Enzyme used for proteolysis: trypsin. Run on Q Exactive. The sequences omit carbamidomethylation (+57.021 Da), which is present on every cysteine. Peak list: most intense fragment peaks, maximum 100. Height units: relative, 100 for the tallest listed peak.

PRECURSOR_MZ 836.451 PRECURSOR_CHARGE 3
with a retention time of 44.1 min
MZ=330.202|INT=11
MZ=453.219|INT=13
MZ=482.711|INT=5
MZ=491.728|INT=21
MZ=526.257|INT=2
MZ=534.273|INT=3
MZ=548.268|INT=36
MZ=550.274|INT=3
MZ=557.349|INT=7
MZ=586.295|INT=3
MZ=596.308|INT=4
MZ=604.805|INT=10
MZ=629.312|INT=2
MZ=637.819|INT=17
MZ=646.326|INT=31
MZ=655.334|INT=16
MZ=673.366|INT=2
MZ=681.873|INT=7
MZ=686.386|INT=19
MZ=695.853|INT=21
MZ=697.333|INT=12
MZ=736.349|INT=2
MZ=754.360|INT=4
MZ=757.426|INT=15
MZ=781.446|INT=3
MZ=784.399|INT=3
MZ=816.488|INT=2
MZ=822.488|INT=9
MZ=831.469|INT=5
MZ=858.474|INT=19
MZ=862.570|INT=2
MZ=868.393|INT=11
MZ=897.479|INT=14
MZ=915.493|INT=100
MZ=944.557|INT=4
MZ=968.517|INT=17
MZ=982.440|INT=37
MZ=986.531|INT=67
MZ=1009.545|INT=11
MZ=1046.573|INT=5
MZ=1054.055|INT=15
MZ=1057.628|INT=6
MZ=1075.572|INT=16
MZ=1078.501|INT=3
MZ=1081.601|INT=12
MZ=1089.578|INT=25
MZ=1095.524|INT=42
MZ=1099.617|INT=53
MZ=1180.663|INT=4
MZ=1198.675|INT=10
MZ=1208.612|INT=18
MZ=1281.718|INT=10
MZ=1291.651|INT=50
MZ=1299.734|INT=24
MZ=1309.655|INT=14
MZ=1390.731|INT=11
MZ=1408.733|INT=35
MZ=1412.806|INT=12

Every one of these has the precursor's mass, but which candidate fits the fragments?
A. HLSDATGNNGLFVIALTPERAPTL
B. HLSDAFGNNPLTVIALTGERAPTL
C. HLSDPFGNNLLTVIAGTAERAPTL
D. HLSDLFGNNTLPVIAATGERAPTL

Answer: C

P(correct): 0.99
Identified fragments:
| m/z | ion |
|---|---|
| 330.202 | y3 |
| 491.728 | b9(2+) |
| 548.268 | b10(2+) |
| 557.349 | y5 |
| 604.805 | b11(2+) |
| 646.326 | b12-18(2+) |
| 655.334 | b12(2+) |
| 686.386 | y6 |
| 695.853 | b13-18(2+) |
| 697.333 | b6 |
| 736.349 | b7-18 |
| 754.360 | b7 |
| 757.426 | y7 |
| 858.474 | y8 |
| 868.393 | b8 |
| 897.479 | y9-18 |
| 915.493 | y9 |
| 968.517 | y10-18 |
| 982.440 | b9 |
| 986.531 | y10 |
| 1054.055 | b20(2+) |
| 1078.501 | b10-17 |
| 1081.601 | y11-18 |
| 1089.578 | b21(2+) |
| 1095.524 | b10 |
| 1099.617 | y11 |
| 1180.663 | y12-18 |
| 1198.675 | y12 |
| 1208.612 | b11 |
| 1281.718 | y13-18 |
| 1291.651 | b12-18 |
| 1299.734 | y13 |
| 1309.655 | b12 |
| 1390.731 | b13-18 |
| 1408.733 | b13 |
| 1412.806 | y14 |